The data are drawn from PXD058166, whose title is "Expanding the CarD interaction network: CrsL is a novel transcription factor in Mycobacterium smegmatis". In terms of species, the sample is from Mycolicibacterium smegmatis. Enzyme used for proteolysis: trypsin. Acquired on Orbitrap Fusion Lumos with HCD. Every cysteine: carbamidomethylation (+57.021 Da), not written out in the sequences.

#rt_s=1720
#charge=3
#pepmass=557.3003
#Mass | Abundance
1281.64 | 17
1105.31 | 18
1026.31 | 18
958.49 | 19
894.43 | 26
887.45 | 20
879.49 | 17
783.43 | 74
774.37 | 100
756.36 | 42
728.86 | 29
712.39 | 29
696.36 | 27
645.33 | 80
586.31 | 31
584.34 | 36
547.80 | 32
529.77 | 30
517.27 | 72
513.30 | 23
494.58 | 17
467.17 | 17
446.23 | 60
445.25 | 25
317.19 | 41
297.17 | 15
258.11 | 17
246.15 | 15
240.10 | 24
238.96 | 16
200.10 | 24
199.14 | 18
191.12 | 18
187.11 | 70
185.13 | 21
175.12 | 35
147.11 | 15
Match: AQKDVGIAIEQAEAAR (0.99)
Formula: C70H120N22O25 | Mass error: -0.3 ppm | Backbone bonds with an ion: 10 of 15 | Protein match: Spfh domain/band 7 family protein, putative (MSMEG_1517, A0QSL1) | Protein positions: 269-284 | Taxon: Mycolicibacterium smegmatis
Interpreted peaks: y_7 at 774.37; y_6 at 645.33; b_8 at 783.43; y_5 at 517.27; y_4 at 446.23; y_7-H2O at 756.36; y_3 at 317.19; y_1 at 175.12; b_7 at 712.39; b_2 at 200.10; int EQ-H2O at 240.10; int IA at 185.13; y_8 at 887.45; y_9 at 958.49; b_9-NH3 at 879.49; int EQ at 258.11; y_2 at 246.15